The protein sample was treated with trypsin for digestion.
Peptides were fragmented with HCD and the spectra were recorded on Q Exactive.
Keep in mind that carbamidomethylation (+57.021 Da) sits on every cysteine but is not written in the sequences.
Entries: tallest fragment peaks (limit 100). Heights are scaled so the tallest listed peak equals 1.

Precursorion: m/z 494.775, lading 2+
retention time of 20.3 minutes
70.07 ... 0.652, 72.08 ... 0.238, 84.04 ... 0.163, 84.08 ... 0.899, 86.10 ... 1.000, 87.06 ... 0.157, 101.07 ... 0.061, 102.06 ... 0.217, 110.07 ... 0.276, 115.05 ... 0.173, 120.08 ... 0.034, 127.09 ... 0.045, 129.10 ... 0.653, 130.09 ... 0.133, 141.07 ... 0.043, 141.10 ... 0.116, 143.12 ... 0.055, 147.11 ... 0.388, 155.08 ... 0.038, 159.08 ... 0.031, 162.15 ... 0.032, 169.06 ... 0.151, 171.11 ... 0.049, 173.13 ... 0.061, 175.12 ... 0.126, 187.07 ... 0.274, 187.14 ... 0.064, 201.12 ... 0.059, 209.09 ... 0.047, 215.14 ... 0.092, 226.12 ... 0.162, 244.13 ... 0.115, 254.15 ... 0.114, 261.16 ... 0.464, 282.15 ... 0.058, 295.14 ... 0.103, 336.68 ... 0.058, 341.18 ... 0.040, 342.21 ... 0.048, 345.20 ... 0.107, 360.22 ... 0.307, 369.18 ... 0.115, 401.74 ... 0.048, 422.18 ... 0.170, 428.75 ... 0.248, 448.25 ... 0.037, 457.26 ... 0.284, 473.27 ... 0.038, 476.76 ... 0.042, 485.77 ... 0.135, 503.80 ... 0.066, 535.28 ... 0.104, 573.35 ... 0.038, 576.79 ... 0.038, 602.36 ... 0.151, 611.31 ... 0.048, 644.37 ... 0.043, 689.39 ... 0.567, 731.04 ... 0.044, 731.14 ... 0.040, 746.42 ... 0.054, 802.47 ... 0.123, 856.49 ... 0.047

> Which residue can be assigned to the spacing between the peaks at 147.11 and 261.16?
Observed 114.05, residue mass 114.04, matched to asparagine (N).

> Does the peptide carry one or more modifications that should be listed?
The answer is yes: a diglycine remnant of ubiquitin on K5.

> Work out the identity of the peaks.
| m/z | ion |
|---|---|
| 72.08 | imm V |
| 84.04 | imm E-H2O |
| 84.08 | imm K-NH3 |
| 86.10 | imm L/I |
| 87.06 | imm N |
| 102.06 | a1 |
| 129.10 | y1-H2O |
| 130.09 | y1-NH3 |
| 143.12 | internal GL-CO |
| 147.11 | y1 |
| 159.08 | a2 |
| 169.06 | b2-H2O |
| 171.11 | internal GL |
| 173.13 | internal LS-CO |
| 187.07 | b2 |
| 201.12 | internal LS |
| 244.13 | y2-NH3 |
| 261.16 | y2 |
| 282.15 | b3-H2O |
| 342.21 | y3-H2O |
| 345.20 | y5++ |
| 360.22 | y3 |
| 369.18 | b4-H2O |
| 401.74 | y6++ |
| 485.77 | precursor-H2O++ |
| 602.36 | y4 |
| 611.31 | b5-H2O |
| 689.39 | y5 |
| 802.47 | y6 |

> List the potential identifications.
EGLSK(gg)VNK
Posterior probability: 99%

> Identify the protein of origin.
Protein GPR108 (Gpr108, Q91WD0), residues 554 to 561.

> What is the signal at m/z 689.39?
The peak at m/z 689.39 belongs to y5, i.e. the last 5 residues (SKVNK), charge 1+.

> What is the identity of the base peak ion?
The ion imm L/I accounts for m/z 86.10: the immonium ion of leucine or isoleucine.